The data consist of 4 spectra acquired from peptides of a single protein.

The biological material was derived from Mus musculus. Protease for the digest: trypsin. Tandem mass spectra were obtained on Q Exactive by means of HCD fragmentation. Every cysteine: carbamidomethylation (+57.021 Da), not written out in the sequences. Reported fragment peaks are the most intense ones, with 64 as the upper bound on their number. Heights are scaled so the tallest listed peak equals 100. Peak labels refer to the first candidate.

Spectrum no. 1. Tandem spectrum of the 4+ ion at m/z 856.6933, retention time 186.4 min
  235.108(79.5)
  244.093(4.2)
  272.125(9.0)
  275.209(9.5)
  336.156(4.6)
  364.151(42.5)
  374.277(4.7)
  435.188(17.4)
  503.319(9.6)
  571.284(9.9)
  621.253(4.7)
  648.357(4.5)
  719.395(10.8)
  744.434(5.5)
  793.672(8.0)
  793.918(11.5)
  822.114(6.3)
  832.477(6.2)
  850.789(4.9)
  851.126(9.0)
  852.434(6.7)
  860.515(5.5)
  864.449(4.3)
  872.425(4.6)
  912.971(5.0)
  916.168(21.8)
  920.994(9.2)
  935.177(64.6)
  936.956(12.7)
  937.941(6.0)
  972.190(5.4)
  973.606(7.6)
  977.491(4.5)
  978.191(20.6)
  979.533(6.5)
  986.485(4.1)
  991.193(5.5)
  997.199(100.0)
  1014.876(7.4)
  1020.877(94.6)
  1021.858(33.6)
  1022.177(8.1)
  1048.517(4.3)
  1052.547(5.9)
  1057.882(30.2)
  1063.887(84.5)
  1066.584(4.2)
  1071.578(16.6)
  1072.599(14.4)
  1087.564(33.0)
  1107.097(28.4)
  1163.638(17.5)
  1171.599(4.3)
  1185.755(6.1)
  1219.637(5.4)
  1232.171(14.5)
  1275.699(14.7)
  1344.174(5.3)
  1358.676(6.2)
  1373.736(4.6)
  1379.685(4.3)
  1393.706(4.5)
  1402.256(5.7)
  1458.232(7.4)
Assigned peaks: 275.21 -> y2+ +KK, 374.28 -> y3+ +V, 503.32 -> y4+ +E, 719.40 -> y6+ +TD, 832.48 -> y7+ +I, 1066.58 -> y9+ +SF, 864.45 -> y14++, 920.99 -> y15++ +L, 1071.58 -> y18++ +TTV, 1107.10 -> y19++ +A, 1163.64 -> y20++ +L, 1232.17 -> y21++ +H, 1275.70 -> y22++ +S, 850.79 -> y22+++, 1373.74 -> y24++ +PV, 916.17 -> y24+++, 1402.26 -> y25++ +G, 935.18 -> y25+++, 978.19 -> y26+++ +E, 997.20 -> y27+++ +G, 1020.88 -> y28+++ +A, 1063.89 -> y29+++ +E, 1087.56 -> y30+++ +A, 235.11 -> b2+ +YA, 364.15 -> b3+ +E, 435.19 -> b4+ +A, 621.25 -> b6+ +GE, 912.97 -> b18++, 1344.17 -> b25-H2O++, 336.16 -> a3+, 852.43 -> parent-NH3++++, 244.09 -> internal GEG, 272.13 -> internal AEA, 851.13 -> y22+++ iso1
Ranked matches:
* YAEAGEGPVSHLATTVLQRYDVSFITDEVKK (99%)

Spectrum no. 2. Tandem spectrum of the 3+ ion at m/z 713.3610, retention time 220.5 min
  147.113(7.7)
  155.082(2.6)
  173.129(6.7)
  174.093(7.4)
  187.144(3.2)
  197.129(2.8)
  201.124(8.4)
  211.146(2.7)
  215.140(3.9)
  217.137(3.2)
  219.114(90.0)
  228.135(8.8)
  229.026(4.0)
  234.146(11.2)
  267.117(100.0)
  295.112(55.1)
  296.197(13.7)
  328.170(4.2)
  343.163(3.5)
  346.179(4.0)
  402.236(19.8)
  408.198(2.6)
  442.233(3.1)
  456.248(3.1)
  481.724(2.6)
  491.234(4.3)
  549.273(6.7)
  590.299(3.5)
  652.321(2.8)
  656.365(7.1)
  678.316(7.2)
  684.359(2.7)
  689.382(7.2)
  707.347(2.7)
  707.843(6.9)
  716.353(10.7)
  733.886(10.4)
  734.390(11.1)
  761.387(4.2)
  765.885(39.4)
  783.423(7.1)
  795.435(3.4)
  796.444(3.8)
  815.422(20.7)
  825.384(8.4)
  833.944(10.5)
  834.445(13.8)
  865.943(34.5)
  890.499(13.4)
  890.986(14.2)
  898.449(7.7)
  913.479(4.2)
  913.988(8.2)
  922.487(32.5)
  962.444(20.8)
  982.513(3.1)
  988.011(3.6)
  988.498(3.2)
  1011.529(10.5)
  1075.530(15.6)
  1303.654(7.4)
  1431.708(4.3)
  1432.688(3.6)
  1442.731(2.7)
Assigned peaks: 147.11 -> y1+ +K, 234.15 -> y2+ +S, 402.24 -> y4+ +PA, 549.27 -> y5+ +M(+15.99), 678.32 -> y6+ +E, 825.38 -> y7+ +F, 962.44 -> y8+ +H, 481.72 -> y8++, 1075.53 -> y9+ +L, 1303.65 -> y11+ +DI, 652.32 -> y11++, 1431.71 -> y12+ +Q, 716.35 -> y12++, 765.89 -> y13++ +V, 815.42 -> y14++ +V, 865.94 -> y15++ +T, 922.49 -> y16++ +L, 988.01 -> y17++ +M, 295.11 -> b2+ +YM, 408.20 -> b3+ +L, 761.39 -> y7-CH4SO+, 898.45 -> y8-CH4SO+, 1011.53 -> y9-CH4SO+, 684.36 -> y12-CH4SO++, 707.84 -> y12-NH3++, 733.89 -> y13-CH4SO++, 783.42 -> y14-CH4SO++, 833.94 -> y15-CH4SO++, 913.48 -> y16-H2O++, 491.23 -> b4-H2O+, 590.30 -> b5-H2O+, 267.12 -> a2+, 173.13 -> internal TV-CO, 187.14 -> internal LT-CO, 197.13 -> internal LT-H2O, 201.12 -> internal TV, 215.14 -> internal LT, 228.14 -> internal VQ, 328.17 -> internal MLT-H2O, 343.16 -> internal VQD, 346.18 -> internal MLT, 442.23 -> internal VVQD, 456.25 -> internal VQDI, 734.39 -> y13-CH4SO++ iso1, 834.45 -> y15-CH4SO++ iso1, 913.99 -> y16-H2O++ iso1
Ranked matches:
* YMLTVVQDILHFEM(+15.99)PASK (99%)

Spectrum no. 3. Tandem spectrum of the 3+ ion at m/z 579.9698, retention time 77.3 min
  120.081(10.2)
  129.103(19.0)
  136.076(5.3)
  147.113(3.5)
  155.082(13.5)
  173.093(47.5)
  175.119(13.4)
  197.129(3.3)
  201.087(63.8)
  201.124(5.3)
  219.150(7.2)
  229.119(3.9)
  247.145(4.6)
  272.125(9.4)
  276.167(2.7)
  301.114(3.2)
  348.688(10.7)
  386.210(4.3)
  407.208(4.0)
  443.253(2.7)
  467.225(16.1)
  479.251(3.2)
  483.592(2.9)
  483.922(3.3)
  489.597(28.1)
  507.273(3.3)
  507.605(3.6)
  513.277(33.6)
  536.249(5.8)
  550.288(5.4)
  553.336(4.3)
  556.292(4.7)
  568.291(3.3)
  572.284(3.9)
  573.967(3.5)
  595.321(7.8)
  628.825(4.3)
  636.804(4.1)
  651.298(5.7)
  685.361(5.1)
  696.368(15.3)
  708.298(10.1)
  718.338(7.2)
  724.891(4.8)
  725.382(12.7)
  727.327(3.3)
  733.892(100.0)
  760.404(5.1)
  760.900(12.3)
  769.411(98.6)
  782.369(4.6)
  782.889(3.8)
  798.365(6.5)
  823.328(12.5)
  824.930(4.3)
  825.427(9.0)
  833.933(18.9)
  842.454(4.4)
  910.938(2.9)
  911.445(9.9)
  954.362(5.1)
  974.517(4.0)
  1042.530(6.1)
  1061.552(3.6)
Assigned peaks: 175.12 -> y1+ +R, 467.23 -> y3+ +YE, 595.32 -> y4+ +K, 696.37 -> y5+ +T, 348.69 -> y5++, 628.83 -> y9++, 685.36 -> y10++ +L, 733.89 -> y11++ +P, 489.60 -> y11+++, 769.41 -> y12++ +A, 513.28 -> y12+++, 833.93 -> y13++ +E, 556.29 -> y13+++, 201.09 -> b2+ +AE, 272.13 -> b3+ +A, 1042.53 -> b9+, 724.89 -> y11-H2O++, 725.38 -> y11-NH3++, 760.40 -> y12-H2O++, 760.90 -> y12-NH3++, 824.93 -> y13-H2O++, 825.43 -> y13-NH3++, 173.09 -> a2+, 573.97 -> parent-H2O+++, 120.08 -> immonium F, 136.08 -> immonium Y
Ranked matches:
* AEAPLRQFETKYER (99%)
Probably mixed in: VEKPVVEMDGDEMTR/3 at m/z 578.94, with 229.12 -> b2+, 276.17 -> y2+, 407.21 -> y3+, 536.25 -> y4+, 553.34 -> b5+, 708.30 -> y6+, 823.33 -> y7+, 954.36 -> y8+

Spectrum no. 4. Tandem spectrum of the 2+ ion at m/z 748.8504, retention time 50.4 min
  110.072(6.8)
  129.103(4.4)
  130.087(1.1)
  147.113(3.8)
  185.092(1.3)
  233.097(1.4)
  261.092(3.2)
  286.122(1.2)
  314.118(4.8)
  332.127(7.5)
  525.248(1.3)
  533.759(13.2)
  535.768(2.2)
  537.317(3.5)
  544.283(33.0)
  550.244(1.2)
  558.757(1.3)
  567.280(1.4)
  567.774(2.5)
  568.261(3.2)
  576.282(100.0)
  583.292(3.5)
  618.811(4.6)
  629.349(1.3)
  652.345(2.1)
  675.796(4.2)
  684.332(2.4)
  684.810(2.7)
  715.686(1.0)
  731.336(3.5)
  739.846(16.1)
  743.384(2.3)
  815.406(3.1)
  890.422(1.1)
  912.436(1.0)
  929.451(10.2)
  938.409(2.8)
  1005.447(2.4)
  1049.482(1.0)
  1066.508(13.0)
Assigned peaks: 147.11 -> y1+ +K, 537.32 -> y4+ +RFS, 652.35 -> y5+ +D, 815.41 -> y6+ +Y, 929.45 -> y7+ +N, 1066.51 -> y8+ +H, 533.76 -> y8++, 583.29 -> y9++ +V, 618.81 -> y10++ +A, 684.33 -> y11++ +M, 261.09 -> b2+ +EM, 332.13 -> b3+ +A, 568.26 -> b5+ +VH, 558.76 -> b9++, 675.80 -> b11++ +FS, 129.10 -> y1-H2O+, 130.09 -> y1-NH3+, 912.44 -> y7-NH3+, 1049.48 -> y8-NH3+, 525.25 -> y8-NH3++, 314.12 -> b3-H2O+, 550.24 -> b5-H2O+, 233.10 -> a2+, 739.85 -> parent-H2O++, 110.07 -> immonium H
Ranked matches:
* EMAVHNYDRFSK (99%)

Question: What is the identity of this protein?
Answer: Microsomal triglyceride transfer protein large subunit (Mttp, O08601).

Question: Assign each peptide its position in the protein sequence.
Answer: YAEAGEGPVSHLATTVLQRYDVSFITDEVKK (492-522), YMLTVVQDILHFEMPASK (573-590), EMAVHNYDRFSK (598-609), AEAPLRQFETKYER (832-845).

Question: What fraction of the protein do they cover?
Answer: Coverage = 75/894 residues = 8%.